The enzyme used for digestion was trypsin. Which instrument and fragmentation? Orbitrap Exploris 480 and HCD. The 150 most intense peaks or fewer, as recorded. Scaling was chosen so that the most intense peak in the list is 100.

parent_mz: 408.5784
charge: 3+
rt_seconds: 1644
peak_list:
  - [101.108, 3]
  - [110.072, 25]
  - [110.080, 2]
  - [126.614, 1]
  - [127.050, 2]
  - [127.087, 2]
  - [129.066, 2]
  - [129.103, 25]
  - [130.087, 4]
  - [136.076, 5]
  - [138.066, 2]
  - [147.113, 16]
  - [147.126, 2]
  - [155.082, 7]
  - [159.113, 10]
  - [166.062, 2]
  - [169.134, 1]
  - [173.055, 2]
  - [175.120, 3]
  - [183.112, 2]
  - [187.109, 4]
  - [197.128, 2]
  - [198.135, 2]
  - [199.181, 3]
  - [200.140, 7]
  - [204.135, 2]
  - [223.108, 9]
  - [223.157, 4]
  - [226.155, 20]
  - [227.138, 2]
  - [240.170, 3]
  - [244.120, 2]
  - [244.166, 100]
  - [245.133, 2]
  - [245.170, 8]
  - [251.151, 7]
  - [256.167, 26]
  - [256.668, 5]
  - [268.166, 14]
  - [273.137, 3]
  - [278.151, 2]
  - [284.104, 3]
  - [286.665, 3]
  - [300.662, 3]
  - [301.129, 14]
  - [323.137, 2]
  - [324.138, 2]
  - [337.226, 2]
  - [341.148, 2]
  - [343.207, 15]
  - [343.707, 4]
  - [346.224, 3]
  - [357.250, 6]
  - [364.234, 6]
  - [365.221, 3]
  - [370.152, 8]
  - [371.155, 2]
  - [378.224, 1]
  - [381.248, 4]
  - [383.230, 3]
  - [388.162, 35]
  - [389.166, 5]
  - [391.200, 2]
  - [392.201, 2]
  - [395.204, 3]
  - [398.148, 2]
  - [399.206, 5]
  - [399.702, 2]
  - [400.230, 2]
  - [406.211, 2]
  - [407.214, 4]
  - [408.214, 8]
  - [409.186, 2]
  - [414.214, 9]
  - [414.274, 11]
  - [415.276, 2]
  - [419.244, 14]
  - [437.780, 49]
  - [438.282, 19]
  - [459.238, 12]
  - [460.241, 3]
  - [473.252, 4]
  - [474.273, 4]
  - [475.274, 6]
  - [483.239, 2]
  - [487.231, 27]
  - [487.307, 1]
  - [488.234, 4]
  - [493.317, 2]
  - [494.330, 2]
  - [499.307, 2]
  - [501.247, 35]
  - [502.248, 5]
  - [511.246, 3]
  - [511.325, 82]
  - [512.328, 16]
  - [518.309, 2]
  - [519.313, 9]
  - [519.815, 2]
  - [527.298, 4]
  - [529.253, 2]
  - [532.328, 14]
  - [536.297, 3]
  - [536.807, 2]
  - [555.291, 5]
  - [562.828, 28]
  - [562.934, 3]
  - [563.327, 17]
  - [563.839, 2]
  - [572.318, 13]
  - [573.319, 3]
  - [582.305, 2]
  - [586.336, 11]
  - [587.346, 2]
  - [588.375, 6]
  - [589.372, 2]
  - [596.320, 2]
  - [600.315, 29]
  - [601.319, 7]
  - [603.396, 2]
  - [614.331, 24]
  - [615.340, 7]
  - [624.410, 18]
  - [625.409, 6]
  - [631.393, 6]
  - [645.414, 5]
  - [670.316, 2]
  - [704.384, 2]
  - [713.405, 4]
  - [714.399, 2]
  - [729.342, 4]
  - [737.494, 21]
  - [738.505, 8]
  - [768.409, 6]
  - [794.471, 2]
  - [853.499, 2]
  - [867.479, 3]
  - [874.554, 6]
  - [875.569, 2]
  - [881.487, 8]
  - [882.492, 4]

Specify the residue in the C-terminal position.
K, that is, lysine.

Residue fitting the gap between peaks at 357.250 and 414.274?
That is a gap of 57.024, so it matches glycine (G) (residue mass 57.021).

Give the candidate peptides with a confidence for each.
VSYHLIPGLPK
Assignment confidence: 0.99

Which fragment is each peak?
immonium K = 101.108; immonium H = 110.072; int PG-CO = 127.087; y1-H2O = 129.103; y1-NH3 = 130.087; immonium Y = 136.076; y1 = 147.113; int PG = 155.082; a2 = 159.113; b2 = 187.109; int HL-CO = 223.157; y2-H2O = 226.155; y2-NH3 = 227.138; b4++ = 244.120; y2 = 244.166; y2 iso1 = 245.170; int HL = 251.151; y5++ = 256.167; y5++ iso1 = 256.668; int IPG = 268.166; int YH-CO = 273.137; b5++ = 300.662; int YH = 301.129; y3 = 357.250; int HLI = 364.234; int PGLP = 365.221; int SYH-H2O = 370.152; int SYH-H2O iso1 = 371.155; int LIPG = 381.248; int SYH = 388.162; int SYH iso1 = 389.166; int YHL = 414.214; y4 = 414.274; y4 iso1 = 415.276; y8++ = 437.780; y8++ iso1 = 438.282; a4 = 459.238; a4 iso1 = 460.241; b4 = 487.231; b4 iso1 = 488.234; int SYHL = 501.247; int SYHL iso1 = 502.248; y5 = 511.325; y5 iso1 = 512.328; y9++ = 519.313; y9++ iso1 = 519.815; int YHLI = 527.298; y10++ = 562.828; y10++ iso1 = 563.327; a5 = 572.318; a5 iso1 = 573.319; b5-H2O = 582.305; b5 = 600.315; b5 iso1 = 601.319; y6 = 624.410; y6 iso1 = 625.409; b6 = 713.405; y7 = 737.494; b8 = 867.479; y8 = 874.554